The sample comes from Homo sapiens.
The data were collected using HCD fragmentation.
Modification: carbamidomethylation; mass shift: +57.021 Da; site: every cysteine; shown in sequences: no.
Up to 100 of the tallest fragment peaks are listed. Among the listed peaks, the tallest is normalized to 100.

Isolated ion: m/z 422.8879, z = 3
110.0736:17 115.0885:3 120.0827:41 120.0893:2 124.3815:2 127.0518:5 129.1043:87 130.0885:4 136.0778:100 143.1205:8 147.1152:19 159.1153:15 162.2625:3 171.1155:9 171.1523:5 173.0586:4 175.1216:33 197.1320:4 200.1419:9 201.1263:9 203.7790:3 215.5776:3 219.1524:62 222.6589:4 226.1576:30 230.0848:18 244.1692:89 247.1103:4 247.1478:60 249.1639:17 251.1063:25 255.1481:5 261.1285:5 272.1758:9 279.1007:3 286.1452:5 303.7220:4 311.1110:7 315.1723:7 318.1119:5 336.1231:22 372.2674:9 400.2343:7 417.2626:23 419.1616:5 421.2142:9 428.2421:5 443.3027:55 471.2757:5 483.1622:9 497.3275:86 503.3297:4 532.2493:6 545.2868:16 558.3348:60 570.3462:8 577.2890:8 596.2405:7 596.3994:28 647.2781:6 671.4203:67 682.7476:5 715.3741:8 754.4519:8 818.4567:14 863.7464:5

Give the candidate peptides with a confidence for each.
LGDYM(+15.99)LDAKPK [0.99]

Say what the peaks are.
Y immonium at 136.0778 | y2+ at 244.1692 | y1-H2O+ at 129.1043 | y6+ at 671.4203 | y5+ at 558.3348 | y4+ at 443.3027 | y2-H2O+ at 226.1576 | int GDY at 336.1231 | y1+ at 147.1152 | y7+ at 818.4567 | b2+ at 171.1155 | int GDYM(+15.99) at 483.1622 | y3+ at 372.2674 | a2+ at 143.1205 | y10++ at 577.2890 | int DAK at 315.1723 | b5+ at 596.2405 | b5-CH4SO+ at 532.2493 | b3+ at 286.1452 | y1-NH3+ at 130.0885

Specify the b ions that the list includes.
b2, b3 and b5.

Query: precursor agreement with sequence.
The calculated m/z is 422.8848, so the error is +7.3 ppm.